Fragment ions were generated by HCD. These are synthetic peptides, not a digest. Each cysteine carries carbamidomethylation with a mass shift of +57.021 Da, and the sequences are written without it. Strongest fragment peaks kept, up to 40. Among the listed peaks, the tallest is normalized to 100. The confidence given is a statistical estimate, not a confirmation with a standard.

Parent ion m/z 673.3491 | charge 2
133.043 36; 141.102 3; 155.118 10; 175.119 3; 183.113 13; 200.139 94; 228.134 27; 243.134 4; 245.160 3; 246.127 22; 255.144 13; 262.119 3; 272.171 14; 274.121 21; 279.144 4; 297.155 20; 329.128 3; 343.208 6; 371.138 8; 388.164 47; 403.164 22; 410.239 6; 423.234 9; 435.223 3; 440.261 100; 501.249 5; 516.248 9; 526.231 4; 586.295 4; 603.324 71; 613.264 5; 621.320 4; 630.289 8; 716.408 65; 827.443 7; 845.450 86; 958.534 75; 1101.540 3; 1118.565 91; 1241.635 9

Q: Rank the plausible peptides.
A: NLCLELYPAPR, firm, 99%

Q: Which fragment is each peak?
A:
* 133.04 = C(cam) immonium
* 175.12 = y1
* 200.14 = a2
* 228.13 = b2
* 243.13 = int. LE
* 246.13 = int. LC-CO
* 255.14 = y2-NH3
* 272.17 = y2
* 274.12 = int. LC
* 343.21 = y3
* 371.14 = b3-NH3
* 388.16 = b3
* 403.16 = int. CLE
* 440.26 = y4
* 501.25 = b4
* 516.25 = int. LCLE
* 586.30 = y5-NH3
* 603.32 = y5
* 613.26 = b5-NH3
* 630.29 = b5
* 716.41 = y6
* 827.44 = y7-H2O
* 845.45 = y7
* 958.53 = y8
* 1101.54 = y9-NH3
* 1118.57 = y9

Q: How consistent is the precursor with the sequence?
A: The deviation from the calculated m/z of 673.3503 is -1.8 ppm.

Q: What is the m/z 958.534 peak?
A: The identity of the m/z 958.534 peak is y8: the last 8 residues (LELYPAPR), charge 1+.